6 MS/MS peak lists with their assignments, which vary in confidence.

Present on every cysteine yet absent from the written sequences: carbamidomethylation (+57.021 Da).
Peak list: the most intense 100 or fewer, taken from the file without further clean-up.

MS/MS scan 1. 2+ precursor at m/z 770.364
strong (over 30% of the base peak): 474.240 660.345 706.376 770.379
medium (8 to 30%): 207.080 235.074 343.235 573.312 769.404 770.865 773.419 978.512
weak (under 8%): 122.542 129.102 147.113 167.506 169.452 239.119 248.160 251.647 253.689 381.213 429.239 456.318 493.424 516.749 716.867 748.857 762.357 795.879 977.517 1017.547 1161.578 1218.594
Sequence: M[Oxidation]SSGGSSRLSVGGGAGR picked at isotope +1 (65%)
Matched peaks:
a2+: 207.080
b2+: 235.074
y6+: 474.240
y7+: 573.312
y8+: 660.345
y9+: 773.419

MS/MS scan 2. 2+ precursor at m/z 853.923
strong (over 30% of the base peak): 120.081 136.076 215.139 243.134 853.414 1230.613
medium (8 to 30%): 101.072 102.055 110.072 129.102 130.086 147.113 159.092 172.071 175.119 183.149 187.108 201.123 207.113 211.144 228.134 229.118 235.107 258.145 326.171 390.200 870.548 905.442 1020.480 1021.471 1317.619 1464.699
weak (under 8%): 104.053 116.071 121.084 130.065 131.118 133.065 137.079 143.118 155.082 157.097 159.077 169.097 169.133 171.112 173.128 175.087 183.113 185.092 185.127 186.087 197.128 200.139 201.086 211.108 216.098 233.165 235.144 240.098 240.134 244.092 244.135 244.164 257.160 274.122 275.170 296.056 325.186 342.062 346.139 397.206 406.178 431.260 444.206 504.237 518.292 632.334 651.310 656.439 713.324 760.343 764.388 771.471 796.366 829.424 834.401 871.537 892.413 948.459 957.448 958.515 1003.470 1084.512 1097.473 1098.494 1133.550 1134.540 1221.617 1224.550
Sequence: IEFSPLDAW[Oxidation]NSGVQK (90%)
Matched intensity: 60%; Cleavages seen: 12 of 14; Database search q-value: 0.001
Matched peaks:
imm(Q): 101.072
imm(E): 102.055
imm(F): 120.081
imm(F) 13C: 121.084
y1-H2O+: 129.102
y1-NH3+: 130.086
y1+: 147.113
int. GV: 157.097
imm(W): 159.092
int. PL-CO: 183.149
int. SP: 185.092
int. VQ-CO: 200.139
int. LD-CO: 201.123
int. FS-CO: 207.113
int. PL: 211.144
a2+: 215.139
int. VQ: 228.134
int. LD: 229.118
int. FS: 235.107
b2+: 243.134
b2+ 13C: 244.135
y2-H2O+: 257.160
y2-NH3+: 258.145
y2+: 275.170
int. PLD: 326.171
b3+: 390.200
int. PLDA: 397.206
y4+: 431.260
y5+: 518.292
y6+: 632.334
int. PLDAW[Oxidation]N: 713.324
y7+: 834.401
y8+: 905.442
y9+: 1020.480
y10+: 1133.550
y11+: 1230.613
y12+: 1317.619
y13+: 1464.699

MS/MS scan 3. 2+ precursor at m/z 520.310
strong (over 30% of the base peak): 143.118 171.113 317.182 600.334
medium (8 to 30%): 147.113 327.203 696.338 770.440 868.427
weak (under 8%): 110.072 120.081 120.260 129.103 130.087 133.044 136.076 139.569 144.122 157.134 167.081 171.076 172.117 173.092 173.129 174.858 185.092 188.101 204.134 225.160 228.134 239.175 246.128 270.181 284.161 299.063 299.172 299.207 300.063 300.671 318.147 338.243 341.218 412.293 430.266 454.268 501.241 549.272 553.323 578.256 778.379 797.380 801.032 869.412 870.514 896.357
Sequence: GIVGIP[Oxidation]GLP[Oxidation]GK (75%)
Matched peaks:
y1-H2O+: 129.103
y1-NH3+: 130.087
a2+: 143.118
a2+ 13C: 144.122
y1+: 147.113
int. P[Oxidation]G: 171.076
b2+: 171.113
b2+ 13C: 172.117
y2+: 204.134
b3+: 270.181
int. GIP[Oxidation]: 284.161
y3-H2O+: 299.172
a4+: 299.207
y6++: 300.671
y3+: 317.182
b4+: 327.203
y4+: 430.266
y6+: 600.334
y8+: 770.440

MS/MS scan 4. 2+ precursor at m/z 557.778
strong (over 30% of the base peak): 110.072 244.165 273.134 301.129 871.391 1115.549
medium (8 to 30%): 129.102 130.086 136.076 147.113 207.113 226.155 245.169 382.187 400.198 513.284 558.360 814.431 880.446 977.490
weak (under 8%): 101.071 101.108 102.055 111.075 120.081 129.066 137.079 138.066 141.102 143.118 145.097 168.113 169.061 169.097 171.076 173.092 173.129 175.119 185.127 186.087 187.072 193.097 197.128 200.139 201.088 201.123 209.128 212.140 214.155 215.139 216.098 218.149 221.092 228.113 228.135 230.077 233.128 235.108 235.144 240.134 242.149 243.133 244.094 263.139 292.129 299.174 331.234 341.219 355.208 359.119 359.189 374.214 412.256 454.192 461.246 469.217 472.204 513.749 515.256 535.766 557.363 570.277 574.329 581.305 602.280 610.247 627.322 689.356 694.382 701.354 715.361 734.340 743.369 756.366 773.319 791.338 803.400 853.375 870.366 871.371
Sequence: HYVINEDPK (99%)
Matched intensity: 66%; Cleavages seen: 8 of 8; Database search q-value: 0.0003
Matched peaks:
imm(K): 101.108
imm(E): 102.055
imm(H): 110.072
imm(H) 13C: 111.075
y1-H2O+: 129.102
y1-NH3+: 130.086
imm(Y): 136.076
imm(Y) 13C: 137.079
y1+: 147.113
int. IN-CO: 200.139
int. NE-CO: 216.098
y2-H2O+: 226.155
int. IN: 228.135
int. YV-CO: 235.144
int. NE: 244.094
y2+: 244.165
y2+ 13C: 245.169
int. YV: 263.139
a2+: 273.134
b2+: 301.129
int. NED: 359.119
y3+: 359.189
b3-H2O+: 382.187
b3+: 400.198
int. INED: 472.204
b4+: 513.284
y5+: 602.280
b5+: 627.322
y6+: 715.361
b6+: 756.366
y7+: 814.431
b7+: 871.391
y8+: 977.490

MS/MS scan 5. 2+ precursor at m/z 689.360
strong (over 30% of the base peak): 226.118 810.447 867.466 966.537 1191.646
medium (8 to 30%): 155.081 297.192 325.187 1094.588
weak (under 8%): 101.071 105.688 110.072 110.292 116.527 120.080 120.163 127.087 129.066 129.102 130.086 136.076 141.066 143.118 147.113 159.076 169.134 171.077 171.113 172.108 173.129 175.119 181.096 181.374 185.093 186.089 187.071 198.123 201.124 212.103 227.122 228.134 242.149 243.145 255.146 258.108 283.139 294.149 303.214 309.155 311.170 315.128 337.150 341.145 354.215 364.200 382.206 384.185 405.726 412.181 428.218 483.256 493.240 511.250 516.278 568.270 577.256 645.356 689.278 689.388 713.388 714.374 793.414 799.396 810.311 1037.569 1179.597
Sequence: GEPGAVGPP[Oxidation]GLTGPR (65%)
Matched peaks:
int. GA-CO: 101.071
int. PG-CO: 127.087
int. GA: 129.066
int. AV-CO: 143.118
int. PG: 155.081
a2+: 159.076
int. P[Oxidation]G: 171.077
int. AV: 171.113
y1+: 175.119
b2+: 187.071
int. PGA: 226.118
int. PGA 13C: 227.122
int. GAV: 228.134
y2-NH3+: 255.146
int. PGAV: 325.187
b4+: 341.145
int. PGAVG: 382.206
a5+: 384.185
y8++: 405.726
b5+: 412.181
a6+: 483.256
b6-H2O+: 493.240
b6+: 511.250
b7+: 568.270
y7+: 713.388
y8-NH3+: 793.414
y8+: 810.447
y9+: 867.466
y10+: 966.537
y11+: 1037.569
y12+: 1094.588
y13+: 1191.646

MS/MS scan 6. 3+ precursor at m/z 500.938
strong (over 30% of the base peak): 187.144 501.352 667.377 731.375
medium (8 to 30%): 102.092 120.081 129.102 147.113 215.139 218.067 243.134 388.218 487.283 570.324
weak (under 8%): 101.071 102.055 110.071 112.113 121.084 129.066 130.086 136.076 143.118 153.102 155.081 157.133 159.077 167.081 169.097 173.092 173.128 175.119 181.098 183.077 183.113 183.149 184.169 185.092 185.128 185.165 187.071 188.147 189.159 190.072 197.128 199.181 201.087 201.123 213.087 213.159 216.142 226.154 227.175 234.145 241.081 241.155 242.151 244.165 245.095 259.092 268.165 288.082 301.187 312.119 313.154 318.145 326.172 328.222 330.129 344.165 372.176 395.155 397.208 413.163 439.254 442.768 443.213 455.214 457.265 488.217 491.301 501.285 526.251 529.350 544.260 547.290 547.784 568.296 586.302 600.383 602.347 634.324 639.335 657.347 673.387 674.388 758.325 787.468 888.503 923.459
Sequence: TIIEEAIPM[Oxidation]VSGPK (98%)
Matched intensity: 55%; Cleavages seen: 12 of 13; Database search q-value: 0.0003
Matched peaks:
imm(E): 102.055
y1-H2O+: 129.102
y1-NH3+: 130.086
y1+: 147.113
a2+: 187.144
a2+ 13C: 188.147
b2-H2O+: 197.128
b2+: 215.139
b2+ 13C: 216.142
y2-H2O+: 226.154
y2+: 244.165
y3+: 301.187
int. EEA-H2O: 312.119
b3+: 328.222
int. EEA: 330.129
int. PM[Oxidation]V: 344.165
int. IEE: 372.176
y4+: 388.218
b4-H2O+: 439.254
int. IEEA: 443.213
b4+: 457.265
y5+: 487.283
int. PM[Oxidation]VSG: 488.217
b5-H2O+: 568.296
y6-CH4SO+: 570.324
b5+: 586.302
y6+: 634.324
b6-H2O+: 639.335
b6+: 657.347
y7-CH4SO+: 667.377
y7+: 731.375

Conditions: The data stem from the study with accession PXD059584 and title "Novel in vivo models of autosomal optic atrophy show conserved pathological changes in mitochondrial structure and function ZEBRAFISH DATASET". Sample origin: Danio rerio. The study tests how loss of Opa1, the gene behind autosomal optic atrophy, affects mitochondrial proteins in vivo, using zebrafish opa1 crispant larvae. Heads of opa1 crispant and buffer-injected control larvae at about 123 hours post fertilisation were compared by label-free proteomics. Cleavage enzyme: trypsin. Spectra from Q Exactive. Fragments with a clear isotope pattern were recalculated as singly charged ions.